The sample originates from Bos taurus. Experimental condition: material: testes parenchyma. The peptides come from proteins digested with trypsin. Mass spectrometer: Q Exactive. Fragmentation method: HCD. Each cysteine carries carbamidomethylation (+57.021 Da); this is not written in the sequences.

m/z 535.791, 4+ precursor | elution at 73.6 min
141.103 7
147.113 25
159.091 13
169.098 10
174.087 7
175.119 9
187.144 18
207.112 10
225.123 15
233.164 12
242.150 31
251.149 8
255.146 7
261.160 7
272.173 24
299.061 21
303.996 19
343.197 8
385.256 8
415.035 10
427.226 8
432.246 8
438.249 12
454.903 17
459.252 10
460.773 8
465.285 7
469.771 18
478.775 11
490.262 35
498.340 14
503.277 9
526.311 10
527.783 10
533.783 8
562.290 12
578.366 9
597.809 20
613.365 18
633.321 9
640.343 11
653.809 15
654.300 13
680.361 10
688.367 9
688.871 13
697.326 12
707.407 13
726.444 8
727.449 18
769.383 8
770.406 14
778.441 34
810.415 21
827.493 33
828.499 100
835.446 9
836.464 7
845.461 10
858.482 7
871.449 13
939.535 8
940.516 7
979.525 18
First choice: TLLHLEAPAAGSPLEHAGLDK
Probability: 0.99
PTMs: none | Molecular formula: C95H154N26O30 | Matched intensity: 36% | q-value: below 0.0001 | Protein match: Coagulation factor V (F5, Q28107) | Taxon: Bos taurus | Measured neutral mass: 2139.135 Da
Fragment assignments: 147.113: y1; 187.144: a2; 242.150: internal AGL; 432.246: y4; 438.249: b8(2+); 454.903: y14(3+); 465.285: b4; 490.262: y9(2+); 503.277: y5; 533.783: y10(2+); 562.290: y11(2+); 578.366: b5; 597.809: y12(2+); 633.321: y13(2+); 640.343: y6; 680.361: y20(3+); 707.407: b6; 769.383: y7; 778.441: b7; 810.415: b16-H2O(2+); 979.525: y9